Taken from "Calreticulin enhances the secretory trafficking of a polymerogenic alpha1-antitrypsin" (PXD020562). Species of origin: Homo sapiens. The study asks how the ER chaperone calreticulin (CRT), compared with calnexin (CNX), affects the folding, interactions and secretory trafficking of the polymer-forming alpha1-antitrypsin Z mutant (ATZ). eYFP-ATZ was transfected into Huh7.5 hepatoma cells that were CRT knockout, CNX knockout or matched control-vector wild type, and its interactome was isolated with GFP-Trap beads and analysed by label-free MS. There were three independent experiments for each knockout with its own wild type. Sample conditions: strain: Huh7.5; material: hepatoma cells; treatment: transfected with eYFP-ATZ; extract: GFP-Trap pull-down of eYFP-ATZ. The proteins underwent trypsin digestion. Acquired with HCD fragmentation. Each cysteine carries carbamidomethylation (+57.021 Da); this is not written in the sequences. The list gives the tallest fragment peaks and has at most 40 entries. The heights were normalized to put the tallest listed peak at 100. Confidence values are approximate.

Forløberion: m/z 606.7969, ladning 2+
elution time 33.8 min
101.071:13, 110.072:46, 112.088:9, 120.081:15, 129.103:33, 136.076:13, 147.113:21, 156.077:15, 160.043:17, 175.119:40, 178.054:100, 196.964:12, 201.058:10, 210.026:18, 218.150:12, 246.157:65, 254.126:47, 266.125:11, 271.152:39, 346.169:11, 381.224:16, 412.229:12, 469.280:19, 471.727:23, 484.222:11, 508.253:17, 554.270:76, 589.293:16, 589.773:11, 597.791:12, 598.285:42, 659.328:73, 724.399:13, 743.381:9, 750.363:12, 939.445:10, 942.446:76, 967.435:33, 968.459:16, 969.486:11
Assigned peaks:
ion	m/z
y1 +R	175.119
y2 +A	246.157
y5 +HFE	659.328
y8 +PAD	942.446
y8^2+	471.727
b2 +NR	271.152
b5 +PAD	554.270
b6^2+ +H	346.169
b8 +FE	967.435
b8^2+	484.222
b2-NH3	254.126
a8	939.445
parent-H2O^2+	597.791
parent-NH3^2+	598.285
imm(H)	110.072
imm(R-NH3)	112.088
imm(F)	120.081
Best match: NRPADHFEAR - 98%
Elemental formula: C51H77N19O16
Intensity explained: 60%
Bonds covered: 5 of 9
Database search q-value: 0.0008
Neutral mass: 1211.579 Da
Peptide ends: one end was not made by the enzyme
Residues the ladder does not order: N1-R2, P3-D5, F7-E8